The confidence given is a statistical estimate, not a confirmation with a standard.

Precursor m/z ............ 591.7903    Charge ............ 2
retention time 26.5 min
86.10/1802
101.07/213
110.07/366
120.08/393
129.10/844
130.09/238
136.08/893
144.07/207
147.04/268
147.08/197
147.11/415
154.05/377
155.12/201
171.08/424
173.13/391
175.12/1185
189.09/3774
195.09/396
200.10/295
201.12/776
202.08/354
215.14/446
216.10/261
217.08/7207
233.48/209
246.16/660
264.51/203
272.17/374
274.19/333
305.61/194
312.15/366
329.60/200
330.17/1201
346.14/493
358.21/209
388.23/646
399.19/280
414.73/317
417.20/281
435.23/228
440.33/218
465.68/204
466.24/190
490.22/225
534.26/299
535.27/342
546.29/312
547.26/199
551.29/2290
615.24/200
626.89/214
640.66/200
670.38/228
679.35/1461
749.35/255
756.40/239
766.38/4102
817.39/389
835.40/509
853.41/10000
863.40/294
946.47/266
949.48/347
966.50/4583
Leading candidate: SELSSQYNVR (very high)
Chemical formula: C49H79N15O19; Calculated mass: 1181.5677 Da; Error: -1.4 ppm; Explained intensity: 77%; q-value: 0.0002; Measured neutral mass: 1181.566 Da; Specificity: one end was not made by the enzyme
Assigned peaks:
  86.10 L/I immonium
  101.07 Q immonium
  136.08 Y immonium
  173.13 int. LS-CO
  175.12 y1
  189.09 a2
  201.12 int. LS
  216.10 int. SQ
  217.08 b2
  274.19 y2
  312.15 b3-H2O
  330.17 b3
  388.23 y3
  399.19 b4-H2O
  417.20 b4
  534.26 y4-NH3
  551.29 y4
  679.35 y5
  749.35 y6-NH3
  766.38 y6
  835.40 y7-H2O
  853.41 y7
  966.50 y8

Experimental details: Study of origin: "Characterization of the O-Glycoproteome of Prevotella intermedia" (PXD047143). The origin of the sample is Prevotella intermedia ATCC 25611 = DSM 20706. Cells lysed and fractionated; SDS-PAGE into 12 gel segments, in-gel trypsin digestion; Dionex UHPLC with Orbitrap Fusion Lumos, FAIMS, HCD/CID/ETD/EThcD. The sample: strain: ATCC 25611. Proteins were cut into peptides with trypsin. Instrument for these spectra: Orbitrap Fusion Lumos.